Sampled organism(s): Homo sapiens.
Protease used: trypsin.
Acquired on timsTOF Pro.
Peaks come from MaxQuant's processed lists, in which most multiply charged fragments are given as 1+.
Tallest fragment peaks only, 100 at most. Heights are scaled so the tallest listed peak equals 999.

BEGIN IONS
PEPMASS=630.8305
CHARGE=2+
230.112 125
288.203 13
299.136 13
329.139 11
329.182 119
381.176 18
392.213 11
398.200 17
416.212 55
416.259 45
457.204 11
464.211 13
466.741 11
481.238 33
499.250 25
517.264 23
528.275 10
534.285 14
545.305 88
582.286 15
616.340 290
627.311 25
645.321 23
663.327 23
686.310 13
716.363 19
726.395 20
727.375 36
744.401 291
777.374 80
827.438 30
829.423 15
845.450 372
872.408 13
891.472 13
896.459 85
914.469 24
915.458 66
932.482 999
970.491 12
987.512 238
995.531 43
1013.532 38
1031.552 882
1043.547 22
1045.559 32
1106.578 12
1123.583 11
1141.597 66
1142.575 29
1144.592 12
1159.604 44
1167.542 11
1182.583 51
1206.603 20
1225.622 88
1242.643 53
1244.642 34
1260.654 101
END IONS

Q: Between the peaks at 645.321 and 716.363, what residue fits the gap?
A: With a residue mass of 71.037, alanine (A) matches the gap of 71.042.

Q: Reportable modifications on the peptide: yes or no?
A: No modification to report.

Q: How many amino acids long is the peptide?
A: The peptide is 11 residues long.

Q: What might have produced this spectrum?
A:
#1 TQVSTQAEQLR 99%

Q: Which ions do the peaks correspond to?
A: b2 230.112; y2 288.203; b3 329.182; b4-H2O 398.200; b4 416.212; y3 416.259; int. QAEQ 457.204; y8^2 466.741; b5-H2O 499.250; b5 517.264; y4-NH3 528.275; y4 545.305; y5 616.340; b6-H2O 627.311; b6 645.321; b7 716.363; y6-H2O 726.395; y6-NH3 727.375; y6 744.401; y7-H2O 827.438; y7 845.450; y8-H2O 914.469; y8-NH3 915.458; y8 932.482; y9-H2O 1013.532; y9 1031.552; y10-H2O 1141.597; y10-NH3 1142.575; y10 1159.604; p 1260.654

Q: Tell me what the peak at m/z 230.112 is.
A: Ion b2 is the peak at m/z 230.112: the first 2 residues (TQ), charge 1+.

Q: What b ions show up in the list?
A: b2, b3, b4, b5, b6 and b7.

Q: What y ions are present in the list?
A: y2, y3, y4, y5, y6, y7, y8, y9 and y10.

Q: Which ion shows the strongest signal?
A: m/z 932.482, ion y8, the last 8 residues (STQAEQLR), charge 1+.